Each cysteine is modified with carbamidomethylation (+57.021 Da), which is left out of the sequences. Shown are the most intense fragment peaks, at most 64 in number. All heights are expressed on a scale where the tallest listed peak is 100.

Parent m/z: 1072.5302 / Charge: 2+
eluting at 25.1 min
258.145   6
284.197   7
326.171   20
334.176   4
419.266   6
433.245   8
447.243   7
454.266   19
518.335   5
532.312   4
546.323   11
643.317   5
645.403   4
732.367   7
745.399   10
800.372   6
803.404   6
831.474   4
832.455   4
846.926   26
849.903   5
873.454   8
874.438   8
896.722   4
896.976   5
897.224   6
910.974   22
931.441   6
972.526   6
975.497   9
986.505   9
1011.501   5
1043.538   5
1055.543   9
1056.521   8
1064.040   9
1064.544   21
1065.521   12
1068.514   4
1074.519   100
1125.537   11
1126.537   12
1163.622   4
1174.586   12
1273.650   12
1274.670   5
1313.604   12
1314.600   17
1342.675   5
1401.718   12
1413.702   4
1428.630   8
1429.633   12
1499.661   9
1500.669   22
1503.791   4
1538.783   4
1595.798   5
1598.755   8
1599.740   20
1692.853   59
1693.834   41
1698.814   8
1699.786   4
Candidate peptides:
* LGLYVVADGMGGHAAGEVASNR: 90%
Monoisotopic mass: 2143.0480 Da; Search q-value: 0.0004; Cleavage: one end was not made by the enzyme; Order not fixed by the main ion series: L1-L3, Y4-V5, G9-M10, G16-E17, V18-R22
Fragment assignments: [(284.197, "b(3)"), (518.335, "a(5)"), (546.323, "b(5)"), (645.403, "b(6)"), (732.367, "y(7)"), (803.404, "y(8)"), (831.474, "b(8)"), (874.438, "y(9)"), (1011.501, "y(10)"), (1068.514, "y(11)"), (1125.537, "y(12)"), (1126.537, "y(12) isotope"), (1313.604, "y(14)"), (1314.600, "y(14) isotope"), (1428.630, "y(15)"), (1429.633, "y(15) isotope"), (1499.661, "y(16)"), (1598.755, "b(17)")]

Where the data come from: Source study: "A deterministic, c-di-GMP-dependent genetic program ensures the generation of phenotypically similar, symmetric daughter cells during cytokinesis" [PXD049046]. Species of origin: Myxococcus xanthus. Conditions of this sample: material: cells; treatment: biotin 100 µM and cephalexin 35 µg/ml; time: 4 h; medium: 1% CTT liquid medium; extract: streptavidin enrichment of biotinylated proteins, on-bead tryptic digest. Peptides were produced with trypsin as the protease. Fragmentation was carried out by HCD, with Orbitrap Exploris 480 as the instrument.